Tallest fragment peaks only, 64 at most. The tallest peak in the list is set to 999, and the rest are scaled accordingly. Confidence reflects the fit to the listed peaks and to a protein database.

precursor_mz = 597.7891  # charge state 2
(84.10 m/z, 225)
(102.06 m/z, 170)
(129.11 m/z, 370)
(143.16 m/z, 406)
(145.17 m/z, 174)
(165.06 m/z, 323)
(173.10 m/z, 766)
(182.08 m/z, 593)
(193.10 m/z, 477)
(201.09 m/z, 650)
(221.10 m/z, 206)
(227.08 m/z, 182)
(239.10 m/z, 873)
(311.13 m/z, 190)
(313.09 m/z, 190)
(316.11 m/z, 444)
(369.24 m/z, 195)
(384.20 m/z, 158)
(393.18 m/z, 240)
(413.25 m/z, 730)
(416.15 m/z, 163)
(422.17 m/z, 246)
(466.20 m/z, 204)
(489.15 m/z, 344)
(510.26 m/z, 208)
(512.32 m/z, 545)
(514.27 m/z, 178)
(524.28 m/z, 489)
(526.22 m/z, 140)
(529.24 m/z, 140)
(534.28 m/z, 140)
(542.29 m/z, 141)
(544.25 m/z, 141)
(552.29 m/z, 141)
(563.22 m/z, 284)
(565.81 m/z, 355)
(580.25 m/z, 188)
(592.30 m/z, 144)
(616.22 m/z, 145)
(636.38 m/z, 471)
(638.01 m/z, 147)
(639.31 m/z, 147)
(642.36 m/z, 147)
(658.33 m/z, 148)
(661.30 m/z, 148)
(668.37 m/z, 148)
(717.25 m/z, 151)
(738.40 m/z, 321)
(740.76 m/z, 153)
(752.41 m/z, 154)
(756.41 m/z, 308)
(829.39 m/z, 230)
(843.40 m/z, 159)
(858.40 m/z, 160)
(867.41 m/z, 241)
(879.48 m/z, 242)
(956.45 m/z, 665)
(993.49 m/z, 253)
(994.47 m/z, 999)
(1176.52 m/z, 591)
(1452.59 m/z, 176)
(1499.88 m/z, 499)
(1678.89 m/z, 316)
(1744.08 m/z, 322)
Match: AEDENGKIVGY (secure, 99%)
Formula: C51H79N13O20; Error: +6.0 ppm; Share of listed intensity explained: 33%; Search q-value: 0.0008; Protein's organism: Homo sapiens; Residues the ladder does not order: A1-E2, E4-N5, K7-V9
Interpreted peaks:
- 173.10: a2
- 182.08: y1
- 201.09: b2
- 239.10: y2
- 316.11: b3
- 413.25: internal-NGKI
- 616.22: b6
- 636.38: y6
- 956.45: b9
- 994.47: y9

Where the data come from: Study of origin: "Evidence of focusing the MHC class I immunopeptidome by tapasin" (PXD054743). Organism(s): Homo sapiens. Experimental condition: strain: LCL 721.220; material: B-lymphoblast cell line; genotype: HLA-B*44:02 with tapasin; extract: MHC class I immunoaffinity purified peptides, acid eluted; fraction: 8. Note that the peptides were measured with no protease digestion. Mass spectrometer: TripleTOF 5600.